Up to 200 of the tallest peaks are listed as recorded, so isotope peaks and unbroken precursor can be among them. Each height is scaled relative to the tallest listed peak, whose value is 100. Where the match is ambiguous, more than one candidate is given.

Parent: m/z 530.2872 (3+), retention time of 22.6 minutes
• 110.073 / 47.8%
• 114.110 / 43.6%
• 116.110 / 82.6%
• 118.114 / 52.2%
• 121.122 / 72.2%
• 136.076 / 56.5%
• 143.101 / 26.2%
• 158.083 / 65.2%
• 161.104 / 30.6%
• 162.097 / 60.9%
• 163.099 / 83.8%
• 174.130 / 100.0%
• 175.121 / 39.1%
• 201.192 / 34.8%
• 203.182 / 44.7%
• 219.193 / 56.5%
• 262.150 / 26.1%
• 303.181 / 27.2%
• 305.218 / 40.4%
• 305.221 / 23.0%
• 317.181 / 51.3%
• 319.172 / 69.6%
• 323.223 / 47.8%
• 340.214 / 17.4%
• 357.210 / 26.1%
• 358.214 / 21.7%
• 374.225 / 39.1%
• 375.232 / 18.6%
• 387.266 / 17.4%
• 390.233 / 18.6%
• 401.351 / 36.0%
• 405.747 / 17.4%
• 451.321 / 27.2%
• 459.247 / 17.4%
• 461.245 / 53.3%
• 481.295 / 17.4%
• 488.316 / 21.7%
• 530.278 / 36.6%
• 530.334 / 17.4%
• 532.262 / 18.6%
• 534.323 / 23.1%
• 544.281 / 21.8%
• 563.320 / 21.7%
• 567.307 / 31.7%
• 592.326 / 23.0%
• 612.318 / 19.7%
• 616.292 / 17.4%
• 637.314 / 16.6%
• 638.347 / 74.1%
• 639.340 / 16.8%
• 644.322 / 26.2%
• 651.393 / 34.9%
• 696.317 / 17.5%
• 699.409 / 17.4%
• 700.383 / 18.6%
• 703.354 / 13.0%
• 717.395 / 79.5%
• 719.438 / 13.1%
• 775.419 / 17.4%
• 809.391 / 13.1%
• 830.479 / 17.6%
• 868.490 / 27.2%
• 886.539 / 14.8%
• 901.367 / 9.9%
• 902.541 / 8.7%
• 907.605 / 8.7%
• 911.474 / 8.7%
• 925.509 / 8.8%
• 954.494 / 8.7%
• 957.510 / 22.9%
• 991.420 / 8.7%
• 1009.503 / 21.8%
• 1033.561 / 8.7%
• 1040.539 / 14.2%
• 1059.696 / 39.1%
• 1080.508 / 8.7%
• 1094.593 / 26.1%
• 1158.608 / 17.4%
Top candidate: (itraq8)-FDAHYAEK(itraq8) (very likely)
PTMs: an iTRAQ 8-plex tag on the N-terminus and an iTRAQ 8-plex tag on K8 | Chemical formula: C59[13C]14H109N17[15N]2O20 | Theoretical neutral mass: 1587.8507 Da | Backbone bonds with an ion: 6 of 7 | Protein: Sulfotransferase (LOC101088902, A0ABI7ZWZ8) | Protein's organism: Felis catus
Identified fragments: tag reporter (116.110); b3 (638.347); tag reporter (121.122); imm. Y (136.076); tag reporter (118.114); imm. H (110.073); tag reporter (114.110); y3 (651.393); b2 (567.307); y1 (451.321); b6 (1009.503); b4 (775.419)

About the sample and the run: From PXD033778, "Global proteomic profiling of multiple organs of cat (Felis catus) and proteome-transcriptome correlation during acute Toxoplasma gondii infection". This sample is of Felis catus origin. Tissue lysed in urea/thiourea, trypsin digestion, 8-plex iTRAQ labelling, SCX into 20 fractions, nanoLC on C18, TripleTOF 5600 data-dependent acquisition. Sample conditions: time: 7 days post-infection. Enzymatic digestion was performed using trypsin. MS/MS acquired on TripleTOF 5600.